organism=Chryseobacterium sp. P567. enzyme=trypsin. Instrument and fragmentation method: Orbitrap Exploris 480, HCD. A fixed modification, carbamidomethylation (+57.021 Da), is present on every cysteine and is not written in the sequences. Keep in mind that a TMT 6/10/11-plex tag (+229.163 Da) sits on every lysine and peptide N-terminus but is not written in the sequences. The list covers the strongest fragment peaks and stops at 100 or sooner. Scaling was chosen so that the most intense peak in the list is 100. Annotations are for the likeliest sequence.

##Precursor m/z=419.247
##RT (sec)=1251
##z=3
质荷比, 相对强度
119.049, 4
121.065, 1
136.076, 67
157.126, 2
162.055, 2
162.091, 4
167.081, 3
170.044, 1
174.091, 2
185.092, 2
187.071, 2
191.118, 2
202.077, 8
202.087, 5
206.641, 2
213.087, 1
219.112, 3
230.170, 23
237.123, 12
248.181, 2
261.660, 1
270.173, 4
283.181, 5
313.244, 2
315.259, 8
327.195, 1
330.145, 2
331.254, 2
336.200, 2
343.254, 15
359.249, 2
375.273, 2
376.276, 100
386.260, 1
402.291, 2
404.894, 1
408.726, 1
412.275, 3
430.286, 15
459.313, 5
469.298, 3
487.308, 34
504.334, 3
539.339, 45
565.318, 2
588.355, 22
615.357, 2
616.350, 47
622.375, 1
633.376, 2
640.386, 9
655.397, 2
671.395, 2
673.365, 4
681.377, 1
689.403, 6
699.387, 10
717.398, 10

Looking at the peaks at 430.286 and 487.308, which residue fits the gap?
It works out to 57.022, which fits glycine (G) (residue mass 57.021).

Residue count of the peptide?
The peptide has 7 residues.

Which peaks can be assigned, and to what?
y1 +K 376.28; y2 +Y 539.34; y2 2+ 270.17; y3 +T 640.39; b1 +I 343.25; b2 +S 430.29; b3 +G 487.31; b4 +E 616.35; b5 +T 717.40; y1-NH3 359.25; y2-NH3 2+ 261.66; y3-H2O 622.38; b2-H2O 412.28; b3-H2O 469.30; b5-H2O 699.39; a1 315.26; a2 402.29; a3 459.31; a4 588.36; a5 689.40; GE internal 187.07; imm(Y) 136.08; cleaved tag 230.17

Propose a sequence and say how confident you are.
ISGETYK
Match confidence: high

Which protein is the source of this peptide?
Hydrogenase (EG352_15725, A0A1Z3W6N2, Chryseobacterium indologenes), residues 451 to 457; the same sequence is also encoded elsewhere (other genes: 3).

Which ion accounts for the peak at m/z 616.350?
mz=616.350; ion=b4; description=the first 4 residues (ISGE), charge 1+

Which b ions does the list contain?
b1, b2, b3, b4 and b5.

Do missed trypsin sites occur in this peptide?
Missed cleavages: none.